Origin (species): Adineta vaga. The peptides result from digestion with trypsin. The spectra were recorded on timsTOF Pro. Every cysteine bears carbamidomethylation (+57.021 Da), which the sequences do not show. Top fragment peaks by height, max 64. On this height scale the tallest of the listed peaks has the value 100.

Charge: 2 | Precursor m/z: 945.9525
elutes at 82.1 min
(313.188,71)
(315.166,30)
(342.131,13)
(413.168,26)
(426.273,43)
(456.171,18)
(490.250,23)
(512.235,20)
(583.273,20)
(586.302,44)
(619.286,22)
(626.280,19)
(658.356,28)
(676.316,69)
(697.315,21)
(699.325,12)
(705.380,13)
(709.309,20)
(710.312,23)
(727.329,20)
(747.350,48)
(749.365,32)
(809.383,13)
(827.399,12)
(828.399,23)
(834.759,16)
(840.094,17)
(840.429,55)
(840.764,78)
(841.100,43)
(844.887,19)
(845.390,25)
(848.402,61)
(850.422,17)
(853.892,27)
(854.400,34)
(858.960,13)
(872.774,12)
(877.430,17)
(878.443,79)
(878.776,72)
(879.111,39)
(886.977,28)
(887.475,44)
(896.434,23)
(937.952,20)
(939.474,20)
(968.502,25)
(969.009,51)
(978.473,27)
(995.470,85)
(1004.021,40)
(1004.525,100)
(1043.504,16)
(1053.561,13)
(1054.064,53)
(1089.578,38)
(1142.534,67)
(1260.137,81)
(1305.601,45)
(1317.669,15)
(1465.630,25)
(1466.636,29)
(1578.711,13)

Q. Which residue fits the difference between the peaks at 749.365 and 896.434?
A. The observed gap, 147.069, agrees with the residue mass of phenylalanine (F), 147.068.

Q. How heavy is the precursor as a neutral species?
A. First m/z − 1.00728, then × 2: 1889.890 Da.

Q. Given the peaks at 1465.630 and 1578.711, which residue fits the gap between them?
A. Here the gap is 113.081, a match for leucine or isoleucine (L/I) with its residue mass of 113.084.

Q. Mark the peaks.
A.
y4: 490.250
y6 +GE: 676.316
y7 +A: 747.350
y8 +T: 848.402
y9 +F: 995.470
y10 +F: 1142.534
y11 +Y: 1305.601
y12 +C: 1465.630
y13 +L: 1578.711
y14(2+) +Q: 853.892
b3 +ALQ: 313.188
b4 +L: 426.273
b5 +C: 586.302
b6 +Y: 749.365
b7 +F: 896.434
b8 +F: 1043.504
y14-H2O(2+): 844.887
y14-H2O(2+)+i: 845.390
y14(2+)+i: 854.400
y12+i: 1466.636

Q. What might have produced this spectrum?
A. ALQLCYFFTAGEDEVK (99%)

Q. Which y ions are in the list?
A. y4, y6, y7, y8, y9, y10, y11, y12, y13 and y14.

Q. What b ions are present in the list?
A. b3, b4, b5, b6, b7 and b8.

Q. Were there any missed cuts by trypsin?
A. No site was missed.